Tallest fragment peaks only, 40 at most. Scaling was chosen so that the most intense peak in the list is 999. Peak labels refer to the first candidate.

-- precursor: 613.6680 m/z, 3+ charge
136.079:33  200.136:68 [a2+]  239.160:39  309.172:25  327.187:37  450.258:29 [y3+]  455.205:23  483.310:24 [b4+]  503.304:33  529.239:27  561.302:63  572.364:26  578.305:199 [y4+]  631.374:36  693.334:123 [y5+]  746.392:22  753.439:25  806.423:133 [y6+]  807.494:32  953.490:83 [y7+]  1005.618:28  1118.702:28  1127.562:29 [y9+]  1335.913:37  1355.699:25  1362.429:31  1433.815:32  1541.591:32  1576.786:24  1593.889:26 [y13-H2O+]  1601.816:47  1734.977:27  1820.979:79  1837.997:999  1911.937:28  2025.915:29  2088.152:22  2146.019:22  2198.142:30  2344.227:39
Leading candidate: NLVRKTSSFLDQRFQ
Probability correct: 90%
Mods: none; Molecular formula: C81H131N25O24; Mass error: +1.2 ppm; Explained intensity: 26%; Backbone bonds with an ion: 7 of 14; Species: Homo sapiens; Precursor neutral mass: 1837.982 Da

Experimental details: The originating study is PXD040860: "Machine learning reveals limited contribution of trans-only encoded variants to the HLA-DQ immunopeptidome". The biological material was derived from Homo sapiens. The sample: run type: fraction series; material: HLA-homozygous B lymphoblastoid cells; medium: RPMI with 15% fetal bovine serum and sodium pyruvate; extract: HLA-DQ-bound peptides (SPVL3 antibody affinity eluate); fraction: RP-HPLC fraction 21. Protease digestion: not performed. The spectra were recorded on TripleTOF 5600.